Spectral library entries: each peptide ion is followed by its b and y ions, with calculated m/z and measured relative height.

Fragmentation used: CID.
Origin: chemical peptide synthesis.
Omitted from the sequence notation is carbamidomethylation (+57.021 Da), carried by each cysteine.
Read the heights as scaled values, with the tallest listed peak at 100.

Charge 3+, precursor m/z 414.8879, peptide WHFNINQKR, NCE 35
1. (460.259, 100) y7^2
2. (528.789, 71) y8^2
3. (324.146, 41) b2
4. (386.725, 13) y6^2
5. (431.272, 10) y3
6. (545.315, 10) y4
7. (585.257, 7) b4
8. (175.119, 5) y1
9. (303.214, 5) y2
10. (329.703, 4) y5^2
11. (273.161, 3) y4^2
12. (698.341, 3) b5
13. (406.696, 3) b6^2
14. (471.214, 3) b3
15. (658.399, 3) y5
16. (293.132, 2) b4^2
17. (772.442, 1) y6
18. (470.725, 1) b7^2
19. (216.140, 1) y3^2
20. (812.384, 1) b6
21. (349.674, 1) b5^2
22. (152.111, 1) y2^2
23. (940.442, 1) b7
24. (919.511, 1) y7
25. (236.111, 1) b3^2

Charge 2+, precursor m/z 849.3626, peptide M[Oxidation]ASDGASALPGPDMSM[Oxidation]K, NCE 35
1. (878.375, 100) y8
2. (820.351, 42) b9
3. (991.459, 20) y9
4. (775.845, 12) y16^2
5. (1149.528, 11) y11
6. (1062.496, 8) y10
7. (707.266, 8) b8
8. (740.326, 4) y15^2
9. (1277.586, 4) y13
10. (781.322, 3) y7
11. (512.221, 2) y4
12. (724.300, 2) y6
13. (636.229, 2) b7
14. (549.197, 2) b6
15. (1392.613, 2) y14
16. (1220.565, 2) y12
17. (974.425, 1) b11
18. (1551.612, 1) b16
19. (421.139, 1) b4
20. (1479.645, 1) y15
21. (917.403, 1) b10
22. (478.160, 1) b5
23. (1317.545, 1) b14
24. (1186.505, 1) b13
25. (575.268, 1) y11^2
26. (306.112, 1) b3
27. (381.180, 1) y3
28. (639.297, 1) y13^2
29. (1404.577, 1) b15
30. (627.248, 1) y5
31. (1550.682, 1) y16
32. (496.233, 1) y9^2
33. (610.786, 1) y12^2
34. (294.148, 1) y2
35. (1071.478, 1) b12

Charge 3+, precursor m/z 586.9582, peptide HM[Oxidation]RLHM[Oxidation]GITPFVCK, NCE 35
1. (677.331, 100) b11^2
2. (811.404, 81) y13^2
3. (650.333, 81) y5
4. (307.143, 73) y2
5. (726.866, 69) b12^2
6. (555.271, 68) b9^2
7. (751.381, 65) y6
8. (806.881, 59) b13^2
9. (504.747, 58) b8^2
10. (554.287, 49) b4
11. (737.887, 48) y12^2
12. (921.486, 35) y8
13. (419.694, 29) b6^2
14. (691.346, 28) b5
15. (448.205, 26) b7^2
16. (441.203, 26) b3
17. (346.176, 24) b5^2
18. (432.736, 20) y7^2
19. (553.280, 19) y4
20. (406.212, 19) y3
21. (603.294, 18) y10^2
22. (603.797, 18) b10^2
23. (534.764, 15) y9^2
24. (864.465, 13) y7
25. (1008.487, 12) b8
26. (1068.522, 11) y9
27. (285.102, 11) b2
28. (325.670, 10) y5^2
29. (461.247, 9) y8^2
30. (659.836, 7) y11^2
31. (376.194, 5) y6^2
32. (838.381, 5) b6
33. (277.144, 4) y4^2
34. (1109.534, 4) b9
35. (221.105, 4) b3^2
36. (895.403, 4) b7
37. (203.610, 4) y3^2
38. (1205.581, 1) y10

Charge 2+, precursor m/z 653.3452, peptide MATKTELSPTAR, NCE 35
1. (874.463, 100) y8
2. (644.373, 91) y6
3. (773.415, 42) y7
4. (531.289, 35) y5
5. (552.306, 32) y10^2
6. (444.257, 21) y4
7. (501.783, 20) y9^2
8. (775.402, 14) b7
9. (533.275, 13) b5
10. (587.825, 9) y11^2
11. (862.434, 8) b8
12. (1002.558, 7) y9
13. (432.228, 6) b4
14. (304.133, 6) b3
15. (1103.605, 4) y10
16. (662.318, 4) b6
17. (1131.571, 2) b11
18. (1174.643, 1) y11
19. (203.085, 1) b2
20. (1060.534, 1) b10
21. (347.204, 1) y3
22. (530.771, 1) b10^2
23. (246.156, 1) y2
24. (566.289, 1) b11^2
25. (959.487, 1) b9
26. (480.247, 1) b9^2
27. (387.211, 1) y7^2
28. (437.735, 1) y8^2
29. (388.205, 1) b7^2

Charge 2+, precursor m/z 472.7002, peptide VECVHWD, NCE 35
1. (716.282, 100) y5
2. (229.118, 34) b2
3. (556.251, 15) y4
4. (457.183, 15) y3
5. (406.181, 13) b6^2
6. (389.149, 13) b3
7. (845.325, 12) y6
8. (625.276, 10) b5
9. (320.124, 6) y2
10. (423.166, 4) y6^2
11. (358.645, 4) y5^2
12. (488.217, 2) b4
13. (811.356, 2) b6
14. (313.142, 1) b5^2
15. (134.045, 1) y1

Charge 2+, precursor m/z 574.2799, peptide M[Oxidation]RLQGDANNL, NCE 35
1. (508.733, 100) b9^2
2. (545.286, 40) b4
3. (500.762, 28) y9^2
4. (902.415, 27) b8
5. (788.372, 24) b7
6. (717.335, 24) b6
7. (603.273, 16) y6
8. (451.711, 13) b8^2
9. (417.228, 13) b3
10. (246.145, 10) y2
11. (546.252, 10) y5
12. (731.332, 8) y7
13. (360.188, 8) y3
14. (431.225, 7) y4
15. (844.416, 6) y8
16. (602.308, 6) b5
17. (304.144, 6) b2
18. (1000.517, 5) y9
19. (1016.458, 2) b9
20. (394.690, 1) b7^2
21. (359.171, 1) b6^2

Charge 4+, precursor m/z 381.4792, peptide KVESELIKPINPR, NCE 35
1. (475.811, 100) y8^2
2. (419.269, 72) y7^2
3. (317.543, 46) y8^3
4. (573.288, 46) b5
5. (272.172, 38) y2
6. (417.915, 37) b11^3
7. (569.348, 21) b10^2
8. (287.148, 19) b5^2
9. (343.690, 17) b6^2
10. (357.213, 12) b3
11. (279.848, 8) y7^3
12. (686.372, 7) b6
13. (444.245, 7) b4
14. (596.352, 5) y5
15. (512.805, 4) b9^2
16. (626.369, 4) b11^2
17. (386.215, 3) y3
18. (136.589, 3) y2^2
19. (400.232, 3) b7^2
20. (242.154, 3) y6^3
21. (360.557, 3) y9^3
22. (465.605, 2) y12^3
23. (193.611, 2) y3^2
24. (228.171, 2) b2
25. (799.456, 2) b7
26. (175.119, 2) y1
27. (540.332, 2) y9^2
28. (389.568, 1) y10^3
29. (342.206, 1) b9^3
30. (648.370, 1) y11^2
31. (450.266, 1) b12^3
32. (499.299, 1) y4
33. (298.679, 1) y5^2
34. (222.626, 1) b4^2
35. (250.153, 1) y4^2
36. (464.279, 1) b8^2
37. (432.582, 1) y11^3
38. (583.848, 1) y10^2
39. (179.110, 1) b3^2
40. (927.551, 1) b8
41. (724.446, 1) y6
42. (379.901, 1) b10^3

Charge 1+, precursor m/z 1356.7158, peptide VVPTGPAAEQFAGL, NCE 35
1. (1158.579, 100) y12
2. (1168.600, 32) b12
3. (1097.563, 16) b11
4. (960.479, 15) y10
5. (1225.621, 12) b13
6. (950.494, 7) b10
7. (903.457, 6) y9
8. (822.436, 4) b9
9. (693.393, 2) b8
10. (735.367, 1) y7
11. (1061.526, 1) y11
12. (1257.647, 1) y13
13. (535.287, 1) y5
14. (622.356, 1) b7
15. (664.330, 1) y6
16. (806.404, 1) y8
17. (551.319, 1) b6
18. (407.229, 1) y4
19. (397.245, 1) b4
20. (454.266, 1) b5

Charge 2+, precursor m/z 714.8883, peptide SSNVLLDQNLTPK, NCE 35
1. (1084.563, 100) b10
2. (1185.611, 95) b11
3. (345.213, 84) y3
4. (928.510, 82) y8
5. (815.426, 80) y7
6. (1041.594, 76) y9
7. (244.166, 46) y2
8. (614.351, 33) b6
9. (700.399, 27) y6
10. (501.267, 25) b5
11. (857.436, 23) b8
12. (388.183, 23) b4
13. (627.856, 21) y11^2
14. (572.340, 16) y5
15. (971.479, 12) b9
16. (1140.662, 9) y10
17. (289.114, 7) b3
18. (729.378, 7) b7
19. (458.297, 6) y4
20. (671.372, 6) y12^2
21. (521.301, 2) y9^2
22. (570.835, 2) y10^2
23. (1282.664, 1) b12
24. (1254.705, 1) y11

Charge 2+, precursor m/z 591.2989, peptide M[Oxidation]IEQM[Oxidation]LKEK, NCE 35
1. (921.471, 100) y7
2. (792.428, 58) y6
3. (390.169, 39) b3
4. (518.228, 39) b4
5. (518.246, 39) b8^2
6. (1035.485, 39) b8
7. (261.127, 28) b2
8. (276.155, 28) y2
9. (404.250, 28) y3
10. (778.347, 27) b6
11. (517.334, 25) y4
12. (664.370, 24) y5
13. (906.442, 17) b7
14. (665.263, 16) b5
15. (461.239, 10) y7^2
16. (1034.555, 6) y8
17. (259.171, 4) y4^2
18. (396.718, 2) y6^2
19. (453.725, 1) b7^2

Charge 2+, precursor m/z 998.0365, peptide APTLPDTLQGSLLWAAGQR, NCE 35
1. (1612.844, 100) y15
2. (806.926, 62) y15^2
3. (1058.574, 49) y10
4. (688.353, 45) y6
5. (1186.633, 38) y11
6. (863.468, 31) y16^2
7. (502.273, 28) y5
8. (801.437, 22) y7
9. (1299.717, 18) y12
10. (1400.765, 17) y13
11. (937.499, 15) b9
12. (914.521, 13) y8
13. (1307.721, 12) b13
14. (1493.800, 12) b14
15. (383.229, 10) b4
16. (431.236, 9) y4
17. (1564.837, 8) b15
18. (1194.636, 7) b12
19. (595.309, 7) b6
20. (809.440, 7) b8
21. (360.199, 7) y3
22. (1515.791, 6) y14
23. (1635.874, 6) b16
24. (913.992, 4) y17^2
25. (1826.976, 4) y17
26. (696.356, 3) b7
27. (1001.553, 3) y9
28. (1725.928, 3) y16
29. (1081.552, 2) b11
30. (1820.954, 2) b18
31. (480.282, 1) b5
32. (650.362, 1) y12^2
33. (758.399, 1) y14^2
34. (700.886, 1) y13^2
35. (1692.896, 1) b17
36. (1924.029, 1) y18

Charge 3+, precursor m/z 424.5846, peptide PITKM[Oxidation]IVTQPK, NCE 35
1. (531.305, 100) y9^2
2. (587.847, 36) y10^2
3. (473.272, 33) y4
4. (572.340, 20) y5
5. (400.241, 10) b7^2
6. (350.707, 9) b6^2
7. (685.424, 9) y6
8. (211.144, 8) b2
9. (244.166, 6) y2
10. (416.733, 6) y7^2
11. (440.287, 6) b4
12. (832.460, 5) y7
13. (480.781, 4) y8^2
14. (312.192, 3) b3
15. (700.406, 2) b6
16. (294.165, 2) b5^2
17. (514.794, 2) b9^2
18. (372.224, 1) y3
19. (587.322, 1) b5
20. (343.216, 1) y6^2
21. (450.765, 1) b8^2
22. (147.113, 1) y1
23. (286.674, 1) y5^2
24. (563.320, 1) b10^2
25. (799.475, 1) b7
26. (220.647, 1) b4^2
27. (900.522, 1) b8
28. (960.555, 1) y8
29. (1028.581, 1) b9

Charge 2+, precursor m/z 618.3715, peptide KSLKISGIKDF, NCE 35
1. (535.832, 100) b10^2
2. (827.535, 35) b8
3. (478.319, 32) b9^2
4. (554.324, 24) y10^2
5. (1107.641, 16) y10
6. (666.346, 15) y6
7. (409.208, 13) y3
8. (779.430, 11) y7
9. (955.630, 10) b9
10. (579.314, 10) y5
11. (570.397, 9) b5
12. (457.313, 8) b4
13. (522.292, 6) y4
14. (907.525, 6) y8
15. (1020.609, 6) y9
16. (281.113, 5) y2
17. (414.271, 5) b8^2
18. (657.429, 5) b6
19. (714.451, 4) b7
20. (454.266, 4) y8^2
21. (329.218, 4) b3
22. (1070.657, 2) b10
23. (390.219, 2) y7^2
24. (216.134, 1) b2
25. (290.160, 1) y5^2

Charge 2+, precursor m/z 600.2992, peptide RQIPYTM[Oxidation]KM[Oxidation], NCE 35
1. (398.251, 100) b3
2. (802.347, 55) y6
3. (906.450, 46) b7
4. (759.415, 30) b6
5. (658.367, 30) b5
6. (1034.545, 27) b8
7. (294.148, 13) y2
8. (285.167, 11) b2
9. (542.231, 11) y4
10. (441.184, 7) y3
11. (495.304, 7) b4
12. (517.776, 5) b8^2
13. (380.211, 3) b6^2
14. (915.431, 3) y7
15. (705.295, 2) y5
16. (453.729, 2) b7^2
17. (353.151, 1) y5^2
18. (522.249, 1) y8^2
19. (1043.490, 1) y8
20. (248.156, 1) b4^2
21. (166.053, 1) y1